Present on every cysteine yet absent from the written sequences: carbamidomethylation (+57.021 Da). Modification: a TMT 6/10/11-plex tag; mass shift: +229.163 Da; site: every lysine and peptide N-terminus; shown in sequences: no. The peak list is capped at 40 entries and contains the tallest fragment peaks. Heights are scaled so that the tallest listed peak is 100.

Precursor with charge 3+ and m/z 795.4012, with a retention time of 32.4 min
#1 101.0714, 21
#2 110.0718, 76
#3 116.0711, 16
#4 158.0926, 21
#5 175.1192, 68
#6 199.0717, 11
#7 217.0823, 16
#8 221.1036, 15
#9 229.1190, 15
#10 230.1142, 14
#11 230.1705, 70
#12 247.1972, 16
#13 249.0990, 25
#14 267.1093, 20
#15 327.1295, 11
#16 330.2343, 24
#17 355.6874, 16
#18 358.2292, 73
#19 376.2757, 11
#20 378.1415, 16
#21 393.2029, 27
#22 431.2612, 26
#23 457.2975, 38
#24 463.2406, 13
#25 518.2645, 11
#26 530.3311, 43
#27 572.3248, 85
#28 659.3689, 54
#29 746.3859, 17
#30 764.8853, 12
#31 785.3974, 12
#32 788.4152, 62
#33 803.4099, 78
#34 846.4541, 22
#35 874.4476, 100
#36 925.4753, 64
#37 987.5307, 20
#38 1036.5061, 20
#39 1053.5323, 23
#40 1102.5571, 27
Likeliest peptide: QVDSSGAIDTQQHEEVE[Methyl]LR
Match probability: 0.85
Mods: methylation on E17
Molecular formula: C96[13C]4H163N28[15N]O38
Precursor mass error: -0.0 ppm
Bonds covered: 14 of 18
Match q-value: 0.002
Protein match: Ankyrin-1 (Ank1, Q02357)
Residues: 1816-1834
Protein's organism: Mus musculus
Neutral mass: 2383.182 Da
Peak annotations: 101.0714 -> Imm-Q; 110.0718 -> Imm-H; 158.0926 -> y1-17; 175.1192 -> y1; 199.0717 -> DT-18 internal; 217.0823 -> DT internal; 229.1190 -> ID internal; 230.1142 -> TQ internal; 230.1705 -> intact tag; 249.0990 -> HE-18 internal; 267.1093 -> HE internal; 330.2343 -> a1; 358.2292 -> b1; 431.2612 -> y3; 457.2975 -> b2; 463.2406 -> y7(2+); 518.2645 -> y8-18(2+); 530.3311 -> y4; 572.3248 -> b3; 746.3859 -> b5; 785.3974 -> b6-18; 788.4152 -> y6; 803.4099 -> b6; 846.4541 -> a7; 874.4476 -> b7; 925.4753 -> y7; 987.5307 -> b8; 1036.5061 -> y8-17; 1053.5323 -> y8; 1102.5571 -> b9

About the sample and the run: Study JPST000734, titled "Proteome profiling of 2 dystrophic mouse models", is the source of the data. Sample: Mus musculus. Experimental condition: strain: C57BL/6 background; material: tibialis anterior muscle; health: mixed: healthy and Duchenne muscular dystrophy models; time: 80 weeks of age; multiplexed genotypes: wild type, mdx, mdx52 (3 mice each); fraction: IEF fraction 30. The digesting enzyme was trypsin. Run on Q Exactive, fragmented with HCD.